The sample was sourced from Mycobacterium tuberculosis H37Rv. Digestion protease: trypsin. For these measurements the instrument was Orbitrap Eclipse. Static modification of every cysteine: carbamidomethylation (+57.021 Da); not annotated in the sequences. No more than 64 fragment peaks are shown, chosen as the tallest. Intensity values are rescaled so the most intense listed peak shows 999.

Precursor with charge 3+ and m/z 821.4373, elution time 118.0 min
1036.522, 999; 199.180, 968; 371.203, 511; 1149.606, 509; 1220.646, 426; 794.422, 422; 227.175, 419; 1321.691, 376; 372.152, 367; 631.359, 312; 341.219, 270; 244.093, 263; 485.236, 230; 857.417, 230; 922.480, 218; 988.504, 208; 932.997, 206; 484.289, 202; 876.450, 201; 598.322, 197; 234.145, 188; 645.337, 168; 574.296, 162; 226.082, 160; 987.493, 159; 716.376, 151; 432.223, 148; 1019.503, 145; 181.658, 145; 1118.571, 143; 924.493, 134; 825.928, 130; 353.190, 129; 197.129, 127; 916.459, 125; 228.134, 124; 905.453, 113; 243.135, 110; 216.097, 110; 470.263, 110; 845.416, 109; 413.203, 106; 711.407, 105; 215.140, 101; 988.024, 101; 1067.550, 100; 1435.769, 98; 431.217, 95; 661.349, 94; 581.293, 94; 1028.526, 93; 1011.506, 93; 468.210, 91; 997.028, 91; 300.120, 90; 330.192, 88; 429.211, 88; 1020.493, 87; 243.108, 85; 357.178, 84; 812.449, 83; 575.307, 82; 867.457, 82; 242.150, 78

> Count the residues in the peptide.
21 residues.

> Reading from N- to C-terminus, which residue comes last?
Lysine, symbol K.

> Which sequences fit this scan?
LLNEQLTSELTAINQYFLHSK
ID confidence: confident

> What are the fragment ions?
197.129 [internal LT-H2O] | 199.180 [a2] | 215.140 [internal LT] | 216.097 [internal NE-CO] | 226.082 [internal NE-H2O] | 227.175 [b2] | 228.134 [internal LN] | 234.145 [y2] | 242.150 [internal QL] | 243.108 [internal NQ] | 243.135 [internal EL] | 244.093 [internal NE] | 341.219 [b3] | 353.190 [y3-H2O] | 357.178 [internal LNE] | 371.203 [y3] | 372.152 [internal NEQ] | 431.217 [internal LTSE] | 470.263 [b4] | 484.289 [y4] | 485.236 [internal LNEQ] | 575.307 [y9++] | 581.293 [b5-NH3] | 598.322 [b5] | 631.359 [y5] | 661.349 [y11++] | 711.407 [b6] | 794.422 [y6] | 812.449 [b7] | 825.928 [y14++] | 867.457 [y15-H2O++] | 876.450 [y15++] | 905.453 [y7-NH3] | 922.480 [y7] | 932.997 [y16++] | 988.024 [y17-H2O++] | 988.504 [y17-NH3++] | 997.028 [y17++] | 1011.506 [b9-NH3] | 1019.503 [y8-NH3] | 1028.526 [b9] | 1036.522 [y8] | 1118.571 [y19++] | 1149.606 [y9] | 1220.646 [y10] | 1321.691 [y11]